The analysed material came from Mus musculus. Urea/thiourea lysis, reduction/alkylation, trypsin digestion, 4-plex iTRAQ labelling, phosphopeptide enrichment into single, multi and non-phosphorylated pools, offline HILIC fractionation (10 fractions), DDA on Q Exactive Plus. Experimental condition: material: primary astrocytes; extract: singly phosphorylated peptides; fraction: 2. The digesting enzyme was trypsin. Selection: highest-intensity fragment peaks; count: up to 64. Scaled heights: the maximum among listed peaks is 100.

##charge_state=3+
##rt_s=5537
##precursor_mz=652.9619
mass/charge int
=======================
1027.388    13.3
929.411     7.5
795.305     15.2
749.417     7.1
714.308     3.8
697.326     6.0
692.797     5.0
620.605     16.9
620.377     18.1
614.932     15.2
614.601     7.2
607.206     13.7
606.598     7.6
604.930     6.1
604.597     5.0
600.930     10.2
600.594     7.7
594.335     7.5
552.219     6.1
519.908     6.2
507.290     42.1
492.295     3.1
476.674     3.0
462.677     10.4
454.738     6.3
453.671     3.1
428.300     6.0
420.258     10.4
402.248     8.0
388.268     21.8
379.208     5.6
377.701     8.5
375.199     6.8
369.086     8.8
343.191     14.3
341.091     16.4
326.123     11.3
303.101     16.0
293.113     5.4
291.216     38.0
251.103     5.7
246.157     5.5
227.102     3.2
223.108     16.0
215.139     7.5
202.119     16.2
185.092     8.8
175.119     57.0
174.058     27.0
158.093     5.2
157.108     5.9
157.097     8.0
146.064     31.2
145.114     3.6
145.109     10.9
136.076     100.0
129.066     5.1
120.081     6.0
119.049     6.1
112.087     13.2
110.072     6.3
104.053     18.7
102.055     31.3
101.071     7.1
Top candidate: (+144.10)-T(+79.97)PEEGGYSYEISEK(+144.10) (98%)
PTMs: an iTRAQ 4-plex tag on the N-terminus, phosphorylation on T1 and an iTRAQ 4-plex tag on K14; Monoisotopic mass: 1955.8645 Da; Error: -0.3 ppm; Backbone bonds with an ion: 8 of 13; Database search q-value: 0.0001; Protein match: Microtubule-associated protein 1B (Map1b, P14873); Organism: Mus musculus; Precursor neutral mass: 1955.864 Da; Stretches of unproven order: P2-E3, E4-G6, Y7-Y9
Peaks accounted for: y1 (291.216); y2 (420.258); y3 (507.290); y4 (620.377); y5 (749.417); b1 (326.123); b3 (552.219); b6 (795.305); y2-H2O (402.248); y2-NH3++ (202.119); b6-H3PO4 (697.326); b8-H2O (1027.388); imm E (102.055); imm Y (136.076); cleaved tag (145.109)